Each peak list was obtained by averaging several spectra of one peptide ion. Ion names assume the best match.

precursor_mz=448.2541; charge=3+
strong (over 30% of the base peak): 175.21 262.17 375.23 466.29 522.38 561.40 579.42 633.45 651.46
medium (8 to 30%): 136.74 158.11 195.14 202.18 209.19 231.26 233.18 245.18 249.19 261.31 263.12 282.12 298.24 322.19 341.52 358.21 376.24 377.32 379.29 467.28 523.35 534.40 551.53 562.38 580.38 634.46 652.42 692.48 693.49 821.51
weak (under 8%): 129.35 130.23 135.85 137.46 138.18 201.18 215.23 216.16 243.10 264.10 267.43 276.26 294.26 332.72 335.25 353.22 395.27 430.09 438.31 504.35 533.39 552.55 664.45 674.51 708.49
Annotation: 175.21 = y1 +R; 262.17 = y2 +S; 375.23 = y3 +L; 522.38 = y4 +F; 651.46 = y5 +E; 322.19 = b3 +IAH; 379.29 = b4 +G; 466.29 = b5 +S; 579.42 = b6 +L; 692.48 = b7 +L; 821.51 = b8 +E; 158.11 = y1-17; 245.18 = y2-17; 504.35 = y4-18; 561.40 = b6-18; 674.51 = b7-18; 294.26 = a3; 438.31 = a5; 376.24 = y3+i; 467.28 = b5+i; 523.35 = y4+i; 562.38 = b6-18+i; 580.38 = b6+i; 652.42 = y5+i; 693.49 = b7+i
Best hit: IAHGSLLEFLSR
ID confidence: 99%
Modifications: none | Elemental formula: C61H99N17O17 | Theoretical neutral mass: 1341.7405 Da | Share of listed intensity explained: 66% | Cleavages seen: 9 of 11 | Stretches of unproven order: I1-H3

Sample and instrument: Sample organism: Zea mays. Note that fragmentation was by HCD. MS2 resolution: low (0.5 m/z tolerance).